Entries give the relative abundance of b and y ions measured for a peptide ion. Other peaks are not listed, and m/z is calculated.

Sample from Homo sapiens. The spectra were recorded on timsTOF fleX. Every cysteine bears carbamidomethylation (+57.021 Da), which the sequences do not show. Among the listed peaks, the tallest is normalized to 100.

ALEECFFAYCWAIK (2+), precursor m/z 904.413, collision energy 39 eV
840.4073 35 y6+
897.3811 100 b7+
911.4444 8 y7+
968.4182 77 b8+
1058.5128 34 y8+
1131.4816 8 b9+
1205.5812 44 y9+

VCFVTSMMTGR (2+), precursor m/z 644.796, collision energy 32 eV
595.2690 8 y5+
682.3011 27 y6+
694.3229 7 b6+
783.3488 17 y7+
825.3633 17 b7+
882.4172 37 y8+
956.4039 19 b8+
1029.4856 100 y9+
1189.5162 15 y10+

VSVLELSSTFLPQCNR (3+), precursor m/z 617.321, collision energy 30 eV
832.4272 47 y14++
875.9432 100 y15++
916.4986 68 b9+
934.4564 86 y7+
1035.5040 18 y8+
1063.5670 40 b10+
1122.5360 58 y9+
1209.5681 67 y10+